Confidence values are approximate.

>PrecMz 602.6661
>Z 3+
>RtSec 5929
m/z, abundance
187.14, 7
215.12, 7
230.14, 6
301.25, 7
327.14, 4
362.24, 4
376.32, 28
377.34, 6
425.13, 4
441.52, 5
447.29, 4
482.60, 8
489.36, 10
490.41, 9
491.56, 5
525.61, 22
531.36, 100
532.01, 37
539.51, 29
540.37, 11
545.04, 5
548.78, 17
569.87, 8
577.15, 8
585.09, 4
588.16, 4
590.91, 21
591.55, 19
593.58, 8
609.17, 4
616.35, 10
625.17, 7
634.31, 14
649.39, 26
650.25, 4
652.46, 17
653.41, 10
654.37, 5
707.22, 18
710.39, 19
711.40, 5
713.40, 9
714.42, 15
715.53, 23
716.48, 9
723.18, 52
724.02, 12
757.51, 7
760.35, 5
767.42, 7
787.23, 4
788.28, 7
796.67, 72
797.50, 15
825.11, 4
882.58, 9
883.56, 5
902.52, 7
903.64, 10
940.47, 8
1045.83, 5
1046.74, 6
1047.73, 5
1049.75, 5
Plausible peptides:
1. TIFFK(tmt)DDGNYK(tmt) | very high
Elemental formula: C79[13C]8H130N16[15N]2O23
Calculated monoisotopic mass: 1804.9765 Da
Precursor mass error: -0.0 ppm
Share of listed intensity explained: 49%
Backbone bonds with an ion: 8 of 10
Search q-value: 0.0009
Protein's organism: Aequorea victoria
Order not shown by the fragments: T1-I2
Labelled peaks:
ion	m/z
a2	187.14
b2	215.12
b3	362.24
y1	376.32
y1 M+1	377.34
y9^3	531.36
y2	539.51
y2 M+1	540.37
b7^2	548.78
b8^2	577.15
b9^2	634.31
y7^2	649.39
y4	710.39
y4 M+1	711.40
y8^2	723.18
y9^2	796.67
y6	940.47

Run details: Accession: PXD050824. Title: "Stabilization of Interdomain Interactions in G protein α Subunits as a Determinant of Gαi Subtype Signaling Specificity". The sample under study is from Homo sapiens. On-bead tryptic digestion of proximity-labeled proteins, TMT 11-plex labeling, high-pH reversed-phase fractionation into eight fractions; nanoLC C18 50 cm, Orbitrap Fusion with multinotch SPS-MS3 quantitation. Digestion: trypsin. Spectra were acquired by CID fragmentation; the instrument was Orbitrap Fusion. Fragment m/z values are accurate only to about 0.5.